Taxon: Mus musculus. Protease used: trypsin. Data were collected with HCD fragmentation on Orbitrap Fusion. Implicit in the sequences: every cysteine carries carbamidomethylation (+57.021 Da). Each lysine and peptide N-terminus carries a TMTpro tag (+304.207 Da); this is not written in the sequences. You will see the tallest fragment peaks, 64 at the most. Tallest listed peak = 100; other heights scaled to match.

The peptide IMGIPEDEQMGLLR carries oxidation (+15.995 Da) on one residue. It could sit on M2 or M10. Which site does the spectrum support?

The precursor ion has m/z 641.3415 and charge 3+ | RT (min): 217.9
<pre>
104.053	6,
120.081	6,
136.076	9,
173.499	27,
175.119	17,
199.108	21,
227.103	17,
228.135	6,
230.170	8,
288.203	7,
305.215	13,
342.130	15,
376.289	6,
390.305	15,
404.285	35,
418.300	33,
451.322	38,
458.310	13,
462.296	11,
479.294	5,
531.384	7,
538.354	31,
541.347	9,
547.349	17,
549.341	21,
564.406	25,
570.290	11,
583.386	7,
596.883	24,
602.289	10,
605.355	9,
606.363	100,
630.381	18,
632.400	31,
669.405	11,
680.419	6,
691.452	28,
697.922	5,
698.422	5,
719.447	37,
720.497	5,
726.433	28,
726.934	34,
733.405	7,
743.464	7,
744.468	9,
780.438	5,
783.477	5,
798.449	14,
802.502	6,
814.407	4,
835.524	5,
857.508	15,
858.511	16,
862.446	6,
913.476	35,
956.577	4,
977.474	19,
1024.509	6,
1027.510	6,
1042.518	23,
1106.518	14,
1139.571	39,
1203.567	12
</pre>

The signal assigned to b2 at 549.341, b3 at 606.363 and b4 at 719.447 is compatible with M10 and not with M2. M10 carries the modification: IMGIPEDEQM(ox)GLLR.

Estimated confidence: 0.99
Peak labels:
y1 175.119
y2 288.203
y4 458.310
y6 733.405
y7 862.446
y8 977.474
y9 1106.518
y10 1203.567
y10²⁺ 602.289
b1 418.300
b2 549.341
b3 606.363
b4 719.447
y5-CH4SO 541.347
y6-CH4SO 669.405
y7-CH4SO 798.449
y8-CH4SO 913.476
y9-CH4SO 1042.518
y10-CH4SO 1139.571
y10-CH4SO²⁺ 570.290
a1 390.305
a4 691.452
internal-PED 342.130
imm M 104.053
tag ion 305.215